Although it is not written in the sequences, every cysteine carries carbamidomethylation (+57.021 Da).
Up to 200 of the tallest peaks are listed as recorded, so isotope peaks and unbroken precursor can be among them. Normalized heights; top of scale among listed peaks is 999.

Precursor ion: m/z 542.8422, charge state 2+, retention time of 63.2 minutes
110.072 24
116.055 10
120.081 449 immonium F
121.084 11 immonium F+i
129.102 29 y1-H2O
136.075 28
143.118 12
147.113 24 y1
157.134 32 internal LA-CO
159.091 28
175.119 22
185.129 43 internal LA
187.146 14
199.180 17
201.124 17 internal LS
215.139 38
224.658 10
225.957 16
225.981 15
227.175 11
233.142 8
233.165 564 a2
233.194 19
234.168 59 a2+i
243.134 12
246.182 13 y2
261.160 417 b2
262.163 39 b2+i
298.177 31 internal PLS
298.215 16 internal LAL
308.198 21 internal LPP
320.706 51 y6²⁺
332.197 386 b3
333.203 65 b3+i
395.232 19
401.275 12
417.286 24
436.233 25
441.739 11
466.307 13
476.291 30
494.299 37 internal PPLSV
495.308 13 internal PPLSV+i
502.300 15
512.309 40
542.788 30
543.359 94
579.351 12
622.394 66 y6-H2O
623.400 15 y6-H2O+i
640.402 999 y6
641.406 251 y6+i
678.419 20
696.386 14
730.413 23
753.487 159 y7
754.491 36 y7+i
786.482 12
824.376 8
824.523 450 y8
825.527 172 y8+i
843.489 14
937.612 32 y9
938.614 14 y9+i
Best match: FLALPPLSVK - 99%
Chemical formula: C54H89N11O12
Monoisotopic mass: 1083.6692 Da
Precursor mass error: +0.6 ppm
Cleavages seen: 6 of 9
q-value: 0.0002
Order not fixed by the main ion series: P5-S8

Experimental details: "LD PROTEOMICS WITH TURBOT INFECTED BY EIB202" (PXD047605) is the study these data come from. Source organism: Scophthalmus maximus. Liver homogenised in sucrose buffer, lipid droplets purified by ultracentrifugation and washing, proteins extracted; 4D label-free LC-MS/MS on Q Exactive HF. Sample details: material: liver lipid droplets; time: 48 hours post-injection; treatment: PBS injection (control). Cleaved with trypsin. Spectra were recorded on Q Exactive HF using HCD fragmentation.